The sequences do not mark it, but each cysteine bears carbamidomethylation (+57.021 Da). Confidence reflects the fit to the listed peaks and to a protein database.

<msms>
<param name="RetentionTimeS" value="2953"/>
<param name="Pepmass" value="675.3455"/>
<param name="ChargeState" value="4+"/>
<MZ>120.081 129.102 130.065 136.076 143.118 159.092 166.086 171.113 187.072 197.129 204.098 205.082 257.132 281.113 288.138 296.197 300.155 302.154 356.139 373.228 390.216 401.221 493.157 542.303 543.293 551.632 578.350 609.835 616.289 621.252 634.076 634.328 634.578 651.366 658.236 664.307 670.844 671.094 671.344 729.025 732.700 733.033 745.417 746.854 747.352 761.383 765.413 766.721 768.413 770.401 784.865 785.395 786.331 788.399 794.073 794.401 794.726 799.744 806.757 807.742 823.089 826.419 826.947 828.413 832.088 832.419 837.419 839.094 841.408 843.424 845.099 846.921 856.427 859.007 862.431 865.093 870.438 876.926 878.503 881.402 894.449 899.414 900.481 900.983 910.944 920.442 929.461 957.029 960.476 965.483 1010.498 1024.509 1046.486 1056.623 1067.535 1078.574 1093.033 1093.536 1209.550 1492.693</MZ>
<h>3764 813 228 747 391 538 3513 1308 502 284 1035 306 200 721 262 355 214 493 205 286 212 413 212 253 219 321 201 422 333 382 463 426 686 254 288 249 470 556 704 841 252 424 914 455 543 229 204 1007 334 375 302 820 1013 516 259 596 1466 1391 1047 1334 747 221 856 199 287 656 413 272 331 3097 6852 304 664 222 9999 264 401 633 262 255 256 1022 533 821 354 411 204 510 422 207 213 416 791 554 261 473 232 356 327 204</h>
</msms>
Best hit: IGMVIHQVEAKPSVYFIKFDDDF (confidence 99%)
Mods: none | Elemental formula: C127H188N28O35S | Calculated monoisotopic mass: 2697.3513 Da | Backbone bonds with an ion: 18 of 22 | Residues whose order the peaks leave open: E9-A10, P12-V14, F19-D20
Matched peaks:
F immonium 120.081
Y immonium 136.076
a2 143.118
y1 166.086
b2 171.113
y2 281.113
internal GMV 288.138
internal VEA 300.155
b3 302.154
a4 373.228
b7 2+ 390.216
b4 401.221
y4-H2O 493.157
b15 3+ 551.632
b6 651.366
y5 658.236
precursor-H2O 4+ 670.844
precursor-NH3 4+ 671.094
precursor-NH3 4+ isotope 671.344
y18 3+ 729.025
b14 2+ 745.417
y12 2+ 746.854
y12 2+ isotope 747.352
y19 3+ 766.721
b20 3+ 768.413
y6 786.331
y20 3+ 799.744
b21 3+ 806.757
b15 2+ 826.947
y14-H2O 2+ 837.419
y21 3+ 843.424
b22 3+ 845.099
y22 3+ 862.431
y7-H2O 881.402
y7 899.414
b16 2+ 900.481
b16 2+ isotope 900.983
y15 2+ 910.944
b17 2+ 957.029
y16 2+ 960.476
y17 2+ 1024.509
y8 1046.486
b10 1078.574
y18 2+ 1093.033
y18 2+ isotope 1093.536
y9 1209.550
y12 1492.693

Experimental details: Fragmentation was done with HCD. Source: synthetic peptides.